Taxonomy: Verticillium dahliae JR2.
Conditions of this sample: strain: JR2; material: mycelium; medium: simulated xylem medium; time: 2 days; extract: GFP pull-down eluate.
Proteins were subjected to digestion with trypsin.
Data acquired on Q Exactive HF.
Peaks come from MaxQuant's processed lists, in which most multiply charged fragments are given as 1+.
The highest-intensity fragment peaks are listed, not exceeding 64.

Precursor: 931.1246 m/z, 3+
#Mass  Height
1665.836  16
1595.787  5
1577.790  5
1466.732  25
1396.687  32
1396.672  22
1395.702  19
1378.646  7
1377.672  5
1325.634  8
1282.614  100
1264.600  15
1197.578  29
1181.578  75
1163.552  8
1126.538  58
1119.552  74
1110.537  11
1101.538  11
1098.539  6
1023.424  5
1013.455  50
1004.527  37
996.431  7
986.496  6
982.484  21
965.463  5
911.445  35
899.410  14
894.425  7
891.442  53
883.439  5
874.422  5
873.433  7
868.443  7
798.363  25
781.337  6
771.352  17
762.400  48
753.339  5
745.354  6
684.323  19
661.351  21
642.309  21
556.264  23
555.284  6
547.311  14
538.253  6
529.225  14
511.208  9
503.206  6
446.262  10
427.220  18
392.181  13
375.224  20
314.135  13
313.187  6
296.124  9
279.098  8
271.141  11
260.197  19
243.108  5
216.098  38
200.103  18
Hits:
1. [+57.0215]-ASPSELEQNIAQALYDLETNTADLK 0.55
Observed mass: 2790.352 Da
Assigned peaks:
y11: 1282.61
y10: 1119.55
b10: 1126.54
y8: 891.44
b9: 1013.46
y7: 762.40
b2: 216.10
y9: 1004.53
b11: 1197.58
y13: 1466.73
int PSELE: 556.26
b13: 1396.67
y6: 661.35
b6: 642.31
y3: 375.22
y2: 260.20
int PSELEQ: 684.32
y12: 1395.70
int AQ: 200.10
int PSEL: 427.22
b7: 771.35
y15: 1665.84
y11-H2O: 1264.60
y5: 547.31
b5: 529.23
b8: 899.41
int PSE: 314.14
int LYD: 392.18
y10-H2O: 1101.54
int AQA: 271.14
y4: 446.26
int PSE-H2O: 296.12
int YD: 279.10
b12: 1325.63
b9-NH3: 996.43
y8-H2O: 873.43
int IAQ: 313.19
a10: 1098.54
b7-H2O: 753.34
y8-NH3: 874.42
int QN: 243.11